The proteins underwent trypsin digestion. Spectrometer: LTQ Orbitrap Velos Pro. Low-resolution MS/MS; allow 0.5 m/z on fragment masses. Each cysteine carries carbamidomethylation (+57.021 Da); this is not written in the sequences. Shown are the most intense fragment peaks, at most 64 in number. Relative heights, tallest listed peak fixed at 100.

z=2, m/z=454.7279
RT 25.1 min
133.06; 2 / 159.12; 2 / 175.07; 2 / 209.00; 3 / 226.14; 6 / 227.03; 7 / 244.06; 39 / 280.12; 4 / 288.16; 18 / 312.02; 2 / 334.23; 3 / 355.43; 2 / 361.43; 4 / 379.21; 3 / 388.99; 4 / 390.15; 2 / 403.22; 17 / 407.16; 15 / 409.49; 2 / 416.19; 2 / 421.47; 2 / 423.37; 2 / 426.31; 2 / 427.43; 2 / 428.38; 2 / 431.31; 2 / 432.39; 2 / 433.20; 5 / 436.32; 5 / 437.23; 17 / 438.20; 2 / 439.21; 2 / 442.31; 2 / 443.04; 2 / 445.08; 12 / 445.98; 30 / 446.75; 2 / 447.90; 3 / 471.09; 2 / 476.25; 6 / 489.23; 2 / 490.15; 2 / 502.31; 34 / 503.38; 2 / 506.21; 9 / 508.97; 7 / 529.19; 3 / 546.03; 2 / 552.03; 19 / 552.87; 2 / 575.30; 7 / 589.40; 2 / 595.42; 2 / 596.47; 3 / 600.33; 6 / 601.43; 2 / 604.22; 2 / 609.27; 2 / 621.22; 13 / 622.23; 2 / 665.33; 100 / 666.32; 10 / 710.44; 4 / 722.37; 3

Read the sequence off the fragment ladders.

The precursor ion (m/z 454.7279, charge 2+) has a neutral mass of 907.441 Da.

Take water plus a proton (19.018) as the start and read the y series from the C-terminus:
y1 175.07: +156.05 = R
y2 288.16: +113.09 = L/I
y3 403.22: +115.06 = D
y4 502.31: +99.09 = V
y5 665.33: +163.02 = Y
Last y ion to whole peptide (MH+): 243.12 = a gap (could be D + K/Q, or E + N, or G + W, or R + S, in either order)

The b-ion series, read from the N-terminus, with a start of 1.007 (one proton):
b2 244.06: +243.05 = a gap (could be D + K/Q, or E + N, or G + W, or R + S, in either order)
b3 407.16: +163.10 = Y
b4 506.21: +99.05 = V
b5 621.22: +115.01 = D
Last b -> MH+ - H2O (whole peptide): 269.22 = a gap (could be L/I + R, in either order)

From these steps alone: [243.05 Da]YVDLR. L is written for L/I.

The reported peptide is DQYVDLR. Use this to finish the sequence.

243.05: DQ, 243.086 by calculation
Whole peptide: calculated 907.440 Da, measured 907.441.

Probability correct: 99%
Peak identities: 175.07 y1 +R, 288.16 y2 +L, 403.22 y3 +D, 502.31 y4 +V, 665.33 y5 +Y, 244.06 b2 +DQ, 407.16 b3 +Y, 506.21 b4 +V, 621.22 b5 +D, 226.14 b2-18, 227.03 b2-17, 379.21 a3, 445.98 parent-18^2, 503.38 y4 13C, 622.23 b5 13C, 666.32 y5 13C